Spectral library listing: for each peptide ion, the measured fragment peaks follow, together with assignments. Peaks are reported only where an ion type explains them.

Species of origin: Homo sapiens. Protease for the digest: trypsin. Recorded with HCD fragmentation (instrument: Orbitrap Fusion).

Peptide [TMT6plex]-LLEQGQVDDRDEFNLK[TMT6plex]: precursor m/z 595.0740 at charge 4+
944.966 66 [b14^2], 898.517 119 [b6], 879.506 66 [y5], 832.923 136 [y12^2], 824.409 95 [y12-NH3^2],
814.405 139 [b12^2], 804.416 91 [y11^2], 770.463 184 [b5], 740.383 338 [y10^2], 731.865 90 [y10-NH3^2],
713.439 235 [b4], 690.852 292 [y9^2], 682.338 149 [y9-NH3^2], 633.336 418 [y8^2], 624.820 129 [y8-NH3^2],
603.403 244 [y3], 585.380 999 [b3], 575.822 153 [y7^2], 567.309 69 [y7-NH3^2], 557.386 133 [a3],
489.359 378 [y2], 456.338 888 [b2], 428.342 65 [a2], 376.275 969 [y1], 343.253 617 [b1],
315.259 174 [a1], 230.169 539 [intact tag], 186.086 233 [internal QG], 120.080 557 [imm(F)]
Est. probability: 99%

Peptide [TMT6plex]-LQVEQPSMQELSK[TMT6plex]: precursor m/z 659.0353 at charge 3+
1142.602 77 [b8], 1011.559 192 [b7], 993.551 152 [b7-H2O], 833.486 227 [y5], 827.479 920 [b5],
799.490 305 [a5], 705.434 385 [y4], 699.423 786 [b4], 671.429 153 [a4], 576.390 513 [y3],
570.380 518 [b3], 542.382 104 [a3], 471.311 644 [b2], 463.307 999 [y2], 376.275 802 [y1],
343.254 262 [b1], 315.258 76 [a1], 260.105 100 [internal MQ], 258.108 145 [internal EQ], 240.098 101 [internal EQ-H2O],
230.170 773 [intact tag], 185.092 233 [internal PS], 167.081 193 [internal PS-H2O], 157.096 158 [internal PS-CO]
Est. probability: 99%

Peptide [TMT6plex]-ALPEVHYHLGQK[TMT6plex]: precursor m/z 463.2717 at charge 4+
739.452 117 [b5], 674.441 70 [y4], 656.427 115 [y4-H2O], 640.381 183 [b4], 561.354 245 [y3],
504.332 999 [y2], 487.306 313 [y2-NH3], 486.322 79 [y2-H2O], 438.759 131 [b6^2], 414.289 343 [b2],
376.274 774 [y1], 301.207 223 [b1], 301.130 89 [internal HY], 273.214 65 [a1], 244.157 165 [y2-NH3^2],
230.169 526 [intact tag], 136.076 99 [imm(Y)]
Est. probability: 99%

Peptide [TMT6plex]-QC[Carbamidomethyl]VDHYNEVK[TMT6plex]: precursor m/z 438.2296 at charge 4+
869.413 77 [b5], 732.353 393 [b4], 638.281 48 [b8^2], 617.323 34 [b3], 573.760 158 [b7^2],
518.259 95 [b2], 516.739 62 [b6^2], 475.343 79 [y2], 435.209 309 [b5^2], 376.274 999 [y1],
359.245 33 [y1-NH3], 358.226 97 [b1], 330.233 31 [a1], 253.093 74 [internal DH], 230.169 267 [intact tag],
225.098 45 [internal DH-CO], 136.075 260 [imm(Y)], 133.043 34 [imm(C(cam))]
Est. probability: 99%

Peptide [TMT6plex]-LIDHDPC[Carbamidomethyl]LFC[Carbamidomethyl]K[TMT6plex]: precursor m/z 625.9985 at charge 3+
1053.538 168 [y6], 956.488 173 [y5], 823.451 488 [b5], 796.456 289 [y4], 708.421 144 [b4],
683.372 615 [y3], 571.363 999 [b3], 536.304 550 [y2], 456.338 269 [b2], 412.228 802 [b5^2],
376.278 581 [y1], 371.173 97 [internal PC[Carbamidomethyl]L], 354.715 272 [b4^2], 343.253 396 [b1], 315.259 171 [a1],
258.089 304 [internal PC[Carbamidomethyl]], 253.093 92 [internal DH], 230.169 985 [intact tag], 230.094 282 [internal PC[Carbamidomethyl]-CO], 133.043 117 [imm(C(cam))],
120.080 323 [imm(F)]
Est. probability: 99%